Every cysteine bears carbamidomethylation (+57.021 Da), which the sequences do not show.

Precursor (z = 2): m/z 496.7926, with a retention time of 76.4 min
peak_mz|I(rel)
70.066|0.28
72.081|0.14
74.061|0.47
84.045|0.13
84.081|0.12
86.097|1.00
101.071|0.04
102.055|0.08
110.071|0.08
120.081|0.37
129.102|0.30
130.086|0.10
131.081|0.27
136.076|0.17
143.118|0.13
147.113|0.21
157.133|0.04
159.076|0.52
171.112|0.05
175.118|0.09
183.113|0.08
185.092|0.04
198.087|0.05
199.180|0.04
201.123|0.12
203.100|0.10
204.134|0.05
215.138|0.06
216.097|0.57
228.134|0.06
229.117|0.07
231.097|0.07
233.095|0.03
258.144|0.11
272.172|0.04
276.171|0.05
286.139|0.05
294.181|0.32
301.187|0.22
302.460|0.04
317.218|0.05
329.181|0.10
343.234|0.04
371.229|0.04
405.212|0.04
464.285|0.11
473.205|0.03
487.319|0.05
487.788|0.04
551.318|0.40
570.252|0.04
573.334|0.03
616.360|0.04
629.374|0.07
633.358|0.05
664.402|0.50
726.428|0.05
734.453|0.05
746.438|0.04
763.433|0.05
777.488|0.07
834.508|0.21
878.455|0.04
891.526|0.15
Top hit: TGGLLSGIFK (0.99)
Molecular formula: C46H77N11O13; Theoretical neutral mass: 991.5702 Da; Error: +0.4 ppm; Measured neutral mass: 991.571 Da
What each peak is:
  147.113 y(1)
  294.181 y(2)
  464.285 y(4)
  551.318 y(5)
  664.402 y(6)
  777.488 y(7)
  834.508 y(8)
  891.526 y(9)
  159.076 b(2)
  216.097 b(3)
  329.181 b(4)
  129.102 y(1)-H2O
  130.086 y(1)-NH3
  276.171 y(2)-H2O
  198.087 b(3)-H2O
  74.061 a(1)
  131.081 a(2)
  301.187 a(4)
  487.788 prec-H2O++
  143.118 int GL-CO
  171.112 int GL
  183.113 int LS-H2O
  201.123 int LS
  228.134 int GGL
  258.144 int LSG
  371.229 int GLLS
  405.212 int SGIF
  84.081 Imm-K-NH3
  86.097 Imm-L/I
  120.081 Imm-F
Probably mixed in: DPYPPPPPPPFLR/3 at m/z 497.27, with y(1) 175.118, b(4) 473.205, b(5) 570.252, y(5) 629.374, y(6) 726.428

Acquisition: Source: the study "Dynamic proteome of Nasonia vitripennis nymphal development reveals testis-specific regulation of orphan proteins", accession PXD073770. The analysed material came from Nasonia vitripennis. Digested with trypsin. Instrument used: Q Exactive HF.